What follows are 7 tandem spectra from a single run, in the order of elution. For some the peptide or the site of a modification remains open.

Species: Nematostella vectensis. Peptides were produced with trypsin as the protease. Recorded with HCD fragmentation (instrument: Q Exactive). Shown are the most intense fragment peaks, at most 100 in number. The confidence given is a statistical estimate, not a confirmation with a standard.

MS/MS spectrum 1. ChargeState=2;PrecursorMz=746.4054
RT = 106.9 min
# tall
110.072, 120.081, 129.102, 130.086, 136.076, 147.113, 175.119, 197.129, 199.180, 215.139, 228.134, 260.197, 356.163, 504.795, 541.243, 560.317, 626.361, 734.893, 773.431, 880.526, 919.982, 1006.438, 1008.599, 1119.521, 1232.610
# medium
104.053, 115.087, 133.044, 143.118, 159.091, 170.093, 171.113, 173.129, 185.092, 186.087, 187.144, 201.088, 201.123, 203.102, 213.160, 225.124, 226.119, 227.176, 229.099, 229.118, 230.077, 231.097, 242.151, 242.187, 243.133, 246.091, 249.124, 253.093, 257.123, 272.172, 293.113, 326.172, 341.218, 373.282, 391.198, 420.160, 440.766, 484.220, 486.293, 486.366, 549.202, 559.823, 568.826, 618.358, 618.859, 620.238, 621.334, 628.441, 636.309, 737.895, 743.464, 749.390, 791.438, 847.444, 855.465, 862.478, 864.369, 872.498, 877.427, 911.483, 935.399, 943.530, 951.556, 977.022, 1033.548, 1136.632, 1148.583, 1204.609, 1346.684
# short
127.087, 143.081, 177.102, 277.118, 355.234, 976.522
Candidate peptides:
1. C(+39.99)IVQGAHDAALLIK, probability 75%
Observed mass: 1490.796 Da
Peak labels: 147.113 [y1], 260.197 [y2], 373.282 [y3], 486.366 [y4], 628.441 [y6], 743.464 [y7], 880.526 [y8], 440.766 [y8(2+)], 951.556 [y9], 1008.599 [y10], 504.795 [y10(2+)], 1136.632 [y11], 568.826 [y11(2+)], 618.358 [y12(2+)], 356.163 [b3], 484.220 [b4], 541.243 [b5], 864.369 [b8], 935.399 [b9], 1006.438 [b10], 1119.521 [b11], 1232.610 [b12], 129.102 [y1-H2O], 130.086 [y1-NH3], 242.187 [y2-H2O], 559.823 [y11-H2O(2+)], 560.317 [y11-NH3(2+)], 229.099 [a2], 1204.609 [a12], 737.895 [p-NH3(2+)], 115.087 [int. AA-CO], 143.081 [int. AA], 186.087 [int. QG], 199.180 [int. LL-CO], 213.160 [int. IV], 227.176 [int. LL], 228.134 [int. VQ], 253.093 [int. HD], 257.123 [int. QGA], 341.218 [int. IVQ], 110.072 [imm H], 618.859 [y12(2+) isotope]

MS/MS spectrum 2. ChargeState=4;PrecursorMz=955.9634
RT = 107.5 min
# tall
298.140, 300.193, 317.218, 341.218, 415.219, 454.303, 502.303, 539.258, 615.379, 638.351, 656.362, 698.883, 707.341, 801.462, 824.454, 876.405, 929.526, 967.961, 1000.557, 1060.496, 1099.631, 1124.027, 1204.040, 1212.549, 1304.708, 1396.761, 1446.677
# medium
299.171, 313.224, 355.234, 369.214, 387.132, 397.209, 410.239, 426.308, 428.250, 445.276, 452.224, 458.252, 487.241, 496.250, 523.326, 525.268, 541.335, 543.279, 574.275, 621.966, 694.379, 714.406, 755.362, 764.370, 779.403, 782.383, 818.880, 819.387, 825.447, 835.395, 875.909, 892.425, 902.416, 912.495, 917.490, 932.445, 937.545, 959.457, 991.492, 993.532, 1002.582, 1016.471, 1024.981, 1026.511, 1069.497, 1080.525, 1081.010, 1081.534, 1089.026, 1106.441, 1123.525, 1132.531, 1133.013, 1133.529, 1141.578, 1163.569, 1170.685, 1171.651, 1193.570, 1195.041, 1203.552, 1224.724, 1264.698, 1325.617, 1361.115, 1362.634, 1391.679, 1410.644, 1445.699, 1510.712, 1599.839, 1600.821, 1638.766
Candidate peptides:
1. GGLSHSPQAGVSDKEGENLANAGSC(+57.02)PEAVAQWIGQLGK as its M+1 isotope, probability 99%
Bonds covered: 25 of 37
Observed mass: 3819.824 Da (M+1 peak)
Peak labels: 317.218 [y3], 445.276 [y4], 502.303 [y5], 615.379 [y6], 801.462 [y7], 929.526 [y8], 1000.557 [y9], 1099.631 [y10], 1170.685 [y11], 1396.761 [y13], 698.883 [y13(2+)], 1123.525 [y33(3+)], 452.224 [b5], 539.258 [b6], 764.370 [b8], 835.395 [b9], 892.425 [b10], 991.492 [b11], 496.250 [b11(2+)], 1193.570 [b13], 818.880 [b17(2+)], 875.909 [b18(2+)], 932.445 [b19(2+)], 621.966 [b19(3+)], 967.961 [b20(2+)], 1024.981 [b21(2+)], 1060.496 [b22(2+)], 707.341 [b22(3+)], 1089.026 [b23(2+)], 1132.531 [b24(2+)], 755.362 [b24(3+)], 1212.549 [b25(2+)], 1325.617 [b27(2+)], 1361.115 [b28(2+)], 1410.644 [b29(2+)], 300.193 [y3-NH3], 428.250 [y4-NH3], 912.495 [y8-NH3], 1026.511 [y20-H2O(2+)], 1362.634 [y26-H2O(2+)], 487.241 [b11-H2O(2+)], 959.457 [b20-NH3(2+)], 1016.471 [b21-NH3(2+)], 1124.027 [b24-NH3(2+)], 1203.552 [b25-H2O(2+)], 1204.040 [b25-NH3(2+)], 298.140 [int. PEA], 299.171 [int. NLA], 387.132 [int. C(+57.02)PE], 397.209 [int. PEAV], 819.387 [b17(2+) isotope], 876.405 [b18(2+) isotope]

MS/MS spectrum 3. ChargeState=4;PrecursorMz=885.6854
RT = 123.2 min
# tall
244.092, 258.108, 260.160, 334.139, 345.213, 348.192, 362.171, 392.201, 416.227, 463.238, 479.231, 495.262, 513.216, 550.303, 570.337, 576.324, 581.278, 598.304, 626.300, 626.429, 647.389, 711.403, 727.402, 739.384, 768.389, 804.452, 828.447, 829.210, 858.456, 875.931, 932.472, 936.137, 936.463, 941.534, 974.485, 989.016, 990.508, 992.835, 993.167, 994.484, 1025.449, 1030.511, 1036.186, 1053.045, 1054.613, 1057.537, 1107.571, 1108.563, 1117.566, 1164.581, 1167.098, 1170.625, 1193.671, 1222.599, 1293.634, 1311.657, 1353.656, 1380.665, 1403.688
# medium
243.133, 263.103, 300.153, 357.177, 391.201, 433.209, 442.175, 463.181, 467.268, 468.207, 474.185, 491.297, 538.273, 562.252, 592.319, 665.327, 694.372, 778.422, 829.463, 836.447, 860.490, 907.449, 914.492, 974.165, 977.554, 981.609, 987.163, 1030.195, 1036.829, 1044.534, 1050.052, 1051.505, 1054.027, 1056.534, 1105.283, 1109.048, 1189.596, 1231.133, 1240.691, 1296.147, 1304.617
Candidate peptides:
1. VDFAEGLTDEQVEQLIGNFKDETTC(+57.02)KPANIR as its M+2 isotope, probability 98%
Bonds covered: 15 of 30
Observed mass: 3538.712 Da (M+2 peak)
Peak labels: 570.337 [y5], 858.456 [y7], 1189.596 [y10], 875.931 [y15(2+)], 932.472 [y16(2+)], 989.016 [y17(2+)], 1053.045 [y18(2+)], 1167.098 [y20(2+)], 1231.133 [y21(2+)], 1403.688 [y24(2+)], 936.137 [y24(3+)], 992.835 [y26(3+)], 362.171 [b3], 433.209 [b4], 562.252 [b5], 1304.617 [b12], 1117.566 [b20(2+)], 1044.534 [y18-NH3(2+)], 1109.048 [b20-NH3(2+)], 258.108 [int. AEG], 334.139 [int. DFA], 357.177 [int. EQV], 391.201 [int. FKD], 463.181 [int. DFAE], 474.185 [int. TDEQ], 993.167 [y26(3+) isotope]

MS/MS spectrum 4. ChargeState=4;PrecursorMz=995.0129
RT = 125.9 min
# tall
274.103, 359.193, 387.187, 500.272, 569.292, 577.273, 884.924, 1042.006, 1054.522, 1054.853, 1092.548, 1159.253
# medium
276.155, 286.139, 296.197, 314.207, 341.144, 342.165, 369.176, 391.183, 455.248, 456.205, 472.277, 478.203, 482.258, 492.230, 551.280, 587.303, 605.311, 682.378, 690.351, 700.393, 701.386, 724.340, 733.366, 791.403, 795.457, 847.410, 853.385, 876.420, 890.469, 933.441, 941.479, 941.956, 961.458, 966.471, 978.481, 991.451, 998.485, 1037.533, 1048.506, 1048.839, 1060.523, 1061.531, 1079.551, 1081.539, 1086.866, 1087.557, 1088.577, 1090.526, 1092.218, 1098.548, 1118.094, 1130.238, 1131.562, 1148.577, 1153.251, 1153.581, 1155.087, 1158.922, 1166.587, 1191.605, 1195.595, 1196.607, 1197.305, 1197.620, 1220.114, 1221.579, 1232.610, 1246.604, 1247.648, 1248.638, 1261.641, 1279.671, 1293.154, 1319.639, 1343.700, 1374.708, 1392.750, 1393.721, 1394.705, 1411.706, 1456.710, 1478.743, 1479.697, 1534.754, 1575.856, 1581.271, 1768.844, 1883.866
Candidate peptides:
1. TGDLISLLPDQHVFEIISINPNTHSTAVNNGALTDEK as its M+3 isotope, probability 98%
Bonds covered: 25 of 36
Observed mass: 3976.022 Da (M+3 peak)
Peak labels: 276.155 [y2], 391.183 [y3], 492.230 [y4], 605.311 [y5], 733.366 [y7], 847.410 [y8], 961.458 [y9], 1060.523 [y10], 1131.562 [y11], 1232.610 [y12], 1319.639 [y13], 1456.710 [y14], 1768.844 [y17], 884.924 [y17(2+)], 941.956 [y18(2+)], 998.485 [y19(2+)], 1042.006 [y20(2+)], 1098.548 [y21(2+)], 1155.087 [y22(2+)], 1293.154 [y24(2+)], 1581.271 [y29(2+)], 1054.522 [y29(3+)], 1092.218 [y30(3+)], 1158.922 [y32(3+)], 1196.607 [y33(3+)], 274.103 [b3], 387.187 [b4], 500.272 [b5], 587.303 [b6], 700.393 [b7], 876.420 [y17-NH3(2+)], 933.441 [y18-NH3(2+)], 369.176 [b4-H2O], 482.258 [b5-H2O], 569.292 [b6-H2O], 682.378 [b7-H2O], 795.457 [b8-H2O], 359.193 [a4], 472.277 [a5], 286.139 [int. GDL], 296.197 [int. LIS-H2O], 314.207 [int. LIS], 341.144 [int. PDQ], 478.203 [int. PDQH], 577.273 [int. PDQHV], 724.340 [int. PDQHVF], 1054.853 [y29(3+) isotope], 1061.531 [y10 isotope], 1092.548 [y30(3+) isotope], 1159.253 [y32(3+) isotope]

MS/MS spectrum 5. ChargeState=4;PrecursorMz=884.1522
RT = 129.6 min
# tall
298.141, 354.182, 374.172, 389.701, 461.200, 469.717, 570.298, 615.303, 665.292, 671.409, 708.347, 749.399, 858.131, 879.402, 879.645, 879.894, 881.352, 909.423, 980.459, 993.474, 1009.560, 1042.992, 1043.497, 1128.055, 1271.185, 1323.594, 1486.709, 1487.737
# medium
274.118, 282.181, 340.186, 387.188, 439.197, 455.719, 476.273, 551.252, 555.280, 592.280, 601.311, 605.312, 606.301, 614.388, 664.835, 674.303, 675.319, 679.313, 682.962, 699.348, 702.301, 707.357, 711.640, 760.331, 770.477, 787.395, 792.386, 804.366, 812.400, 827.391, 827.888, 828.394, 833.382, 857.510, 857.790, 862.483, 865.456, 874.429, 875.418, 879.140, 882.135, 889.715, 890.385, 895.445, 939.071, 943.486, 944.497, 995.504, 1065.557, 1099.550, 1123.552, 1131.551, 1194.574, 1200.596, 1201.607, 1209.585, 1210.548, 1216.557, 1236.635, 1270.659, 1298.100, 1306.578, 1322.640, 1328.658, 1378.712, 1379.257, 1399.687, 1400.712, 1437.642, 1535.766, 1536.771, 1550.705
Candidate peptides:
1. RIDGAGHAC(+57.02)YMN(+0.98)NTAEFHSYLEEFLESLEK as its M+1 isotope, probability 40%
2. RIDGAGHAC(+57.02)YMNN(+0.98)TAEFHSYLEEFLESLEK as its M+1 isotope, probability 40%
3. RIDGAGHAC(+57.02)YMNNTAEFHSYLEEFLESLEK as its M+2 isotope, probability 10%
The extra dalton could be deamidation or an isotope peak.
Observed mass: 3532.580 Da (M+1 peak)
Peak labels (best match): 476.273 [y4], 605.312 [y5], 865.456 [y7], 1123.552 [y9], 1236.635 [y10], 1399.687 [y11], 1486.709 [y12], 812.400 [y13(2+)], 1216.557 [y20(2+)], 1298.100 [y21(2+)], 570.298 [b6], 707.357 [b7], 354.182 [b7(2+)], 389.701 [b8(2+)], 469.717 [b9(2+)], 551.252 [b10(2+)], 682.962 [b18(3+)], 939.071 [b24(3+)], 461.200 [b9-NH3(2+)], 879.402 [p-H2O(4+)], 879.645 [p-NH3(4+)], 879.894 [p-NH3(4+) isotope]

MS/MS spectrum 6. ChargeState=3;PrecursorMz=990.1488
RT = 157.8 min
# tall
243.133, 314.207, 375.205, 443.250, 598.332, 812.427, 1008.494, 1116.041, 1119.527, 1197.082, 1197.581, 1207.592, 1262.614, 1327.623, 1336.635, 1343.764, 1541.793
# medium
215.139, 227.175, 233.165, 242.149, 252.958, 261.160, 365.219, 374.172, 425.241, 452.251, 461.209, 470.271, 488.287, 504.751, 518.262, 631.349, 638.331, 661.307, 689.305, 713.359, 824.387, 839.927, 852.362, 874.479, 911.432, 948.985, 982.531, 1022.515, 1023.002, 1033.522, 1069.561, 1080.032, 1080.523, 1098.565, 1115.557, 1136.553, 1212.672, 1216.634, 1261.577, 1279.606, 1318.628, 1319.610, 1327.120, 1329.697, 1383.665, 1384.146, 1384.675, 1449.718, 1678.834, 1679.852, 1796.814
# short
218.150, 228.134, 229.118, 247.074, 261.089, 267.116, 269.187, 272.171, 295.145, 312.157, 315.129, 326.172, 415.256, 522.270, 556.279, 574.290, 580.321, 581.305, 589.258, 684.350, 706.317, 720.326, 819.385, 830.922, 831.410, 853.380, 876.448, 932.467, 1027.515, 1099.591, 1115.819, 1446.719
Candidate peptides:
1. SLLEMYADFFAHPDLFSGIVDQPTPR as its M+2 isotope, probability 99%
Bonds covered: 18 of 25
Observed mass: 2967.425 Da (M+2 peak)
Peak labels: 272.171 [y2], 470.271 [y4], 598.332 [y5], 713.359 [y6], 812.427 [y7], 982.531 [y9], 1069.561 [y10], 1216.634 [y11], 1541.793 [y14], 1678.834 [y15], 839.927 [y15(2+)], 948.985 [y17(2+)], 1022.515 [y18(2+)], 1080.032 [y19(2+)], 1115.557 [y20(2+)], 1197.082 [y21(2+)], 1262.614 [y22(2+)], 1327.120 [y23(2+)], 1383.665 [y24(2+)], 314.207 [b3], 443.250 [b4], 574.290 [b5], 580.321 [y5-H2O], 581.305 [y5-NH3], 830.922 [y15-H2O(2+)], 831.410 [y15-NH3(2+)], 425.241 [b4-H2O], 556.279 [b5-H2O], 415.256 [a4], 326.172 [int. PDL], 374.172 [int. LEM], 1197.581 [y21(2+) isotope], 1327.623 [y23(2+) isotope], 1679.852 [y15 isotope]

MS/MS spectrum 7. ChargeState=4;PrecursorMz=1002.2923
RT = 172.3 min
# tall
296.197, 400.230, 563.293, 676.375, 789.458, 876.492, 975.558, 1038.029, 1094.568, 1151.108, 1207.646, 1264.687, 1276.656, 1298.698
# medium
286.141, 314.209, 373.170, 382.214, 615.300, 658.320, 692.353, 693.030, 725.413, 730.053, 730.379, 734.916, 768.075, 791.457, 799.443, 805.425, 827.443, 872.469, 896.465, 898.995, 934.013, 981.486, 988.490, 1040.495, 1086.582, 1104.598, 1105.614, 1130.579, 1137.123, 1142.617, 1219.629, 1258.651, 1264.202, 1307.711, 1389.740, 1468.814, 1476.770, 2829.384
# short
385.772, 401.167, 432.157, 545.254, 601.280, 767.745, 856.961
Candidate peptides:
1. ILMANDIDFKDITREEAVLILLSLGDEVSLLYQPR as its M+3 isotope, probability 99%
Bonds covered: 17 of 34
Observed mass: 4005.140 Da (M+3 peak)
Peak labels: 400.230 [y3], 563.293 [y4], 676.375 [y5], 789.458 [y6], 876.492 [y7], 975.558 [y8], 1104.598 [y9], 1219.629 [y10], 1276.656 [y11], 1389.740 [y12], 1476.770 [y13], 658.320 [b6], 988.490 [b17(2+)], 1038.029 [b18(2+)], 692.353 [b18(3+)], 1094.568 [b19(2+)], 730.053 [b19(3+)], 1151.108 [b20(2+)], 767.745 [b20(3+)], 1207.646 [b21(2+)], 805.425 [b21(3+)], 1264.202 [b22(2+)], 1307.711 [b23(2+)], 1086.582 [y9-H2O], 1258.651 [y11-H2O], 730.379 [y13-NH3(2+)], 1105.614 [y20-H2O(2+)], 1142.617 [b20-NH3(2+)], 1298.698 [b23-H2O(2+)], 286.141 [int. LGD], 296.197 [int. LLS-H2O], 314.209 [int. LLS], 373.170 [int. SLGD], 401.167 [int. GDEV], 432.157 [int. MAND], 768.075 [b20(3+) isotope]